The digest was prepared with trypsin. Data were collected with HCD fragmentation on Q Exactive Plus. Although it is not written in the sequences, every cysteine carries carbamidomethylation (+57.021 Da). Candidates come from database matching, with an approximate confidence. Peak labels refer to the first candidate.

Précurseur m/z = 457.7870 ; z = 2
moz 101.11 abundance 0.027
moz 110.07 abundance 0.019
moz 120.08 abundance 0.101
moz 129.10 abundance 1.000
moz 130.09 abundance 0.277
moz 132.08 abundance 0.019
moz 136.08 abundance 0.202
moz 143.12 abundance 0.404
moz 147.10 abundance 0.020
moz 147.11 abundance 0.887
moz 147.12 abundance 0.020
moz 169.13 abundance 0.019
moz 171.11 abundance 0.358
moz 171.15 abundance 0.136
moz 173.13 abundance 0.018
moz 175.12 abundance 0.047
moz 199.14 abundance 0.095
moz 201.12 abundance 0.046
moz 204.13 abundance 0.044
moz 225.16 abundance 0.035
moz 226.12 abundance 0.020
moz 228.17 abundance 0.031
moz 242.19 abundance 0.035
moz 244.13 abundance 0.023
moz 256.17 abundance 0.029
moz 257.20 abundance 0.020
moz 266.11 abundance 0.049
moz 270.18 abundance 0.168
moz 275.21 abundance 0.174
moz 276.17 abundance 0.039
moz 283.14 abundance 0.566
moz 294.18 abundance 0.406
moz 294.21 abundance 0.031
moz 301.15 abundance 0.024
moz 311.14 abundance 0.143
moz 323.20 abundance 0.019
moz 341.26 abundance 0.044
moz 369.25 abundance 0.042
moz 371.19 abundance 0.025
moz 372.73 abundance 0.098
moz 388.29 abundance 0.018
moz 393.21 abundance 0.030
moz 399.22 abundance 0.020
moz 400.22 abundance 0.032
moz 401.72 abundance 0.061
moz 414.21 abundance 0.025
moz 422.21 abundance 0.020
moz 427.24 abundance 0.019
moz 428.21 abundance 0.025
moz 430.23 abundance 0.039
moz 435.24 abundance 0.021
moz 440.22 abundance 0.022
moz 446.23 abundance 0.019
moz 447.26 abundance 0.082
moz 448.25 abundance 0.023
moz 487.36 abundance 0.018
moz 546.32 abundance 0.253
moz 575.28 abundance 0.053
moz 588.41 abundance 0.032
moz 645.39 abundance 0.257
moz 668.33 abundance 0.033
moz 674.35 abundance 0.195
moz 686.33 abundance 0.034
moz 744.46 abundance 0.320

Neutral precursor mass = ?
From (m/z − 1.00728) × 2 we get 913.559 Da.

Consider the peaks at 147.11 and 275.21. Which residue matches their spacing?
The difference is 128.10, which corresponds to lysine (K), residue mass 128.09.

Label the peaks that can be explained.
| m/z | ion |
|---|---|
| 101.11 | immonium K |
| 129.10 | y1-H2O |
| 130.09 | y1-NH3 |
| 143.12 | a2 |
| 147.11 | y1 |
| 171.11 | b2 |
| 171.15 | int. VV-CO |
| 199.14 | int. VV |
| 242.19 | a3 |
| 244.13 | int. DK |
| 256.17 | int. VVG |
| 257.20 | y2-H2O |
| 270.18 | b3 |
| 275.21 | y2 |
| 301.15 | int. GDK |
| 323.20 | y6++ |
| 341.26 | a4 |
| 369.25 | b4 |
| 371.19 | int. VVGD |
| 372.73 | y7++ |
| 400.22 | int. VGDK |
| 430.23 | y4-NH3 |
| 447.26 | y4 |
| 546.32 | y5 |
| 645.39 | y6 |
| 744.46 | y7 |

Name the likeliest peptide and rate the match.
AVVVVGDKK
Match confidence: 99%

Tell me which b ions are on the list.
b2, b3 and b4.

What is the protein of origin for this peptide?
Small ribosomal subunit protein uS5c (AXG93_4346s1010, A0A176WU79), residues 179 to 187.

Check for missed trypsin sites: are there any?
Uncut after K8; total 1.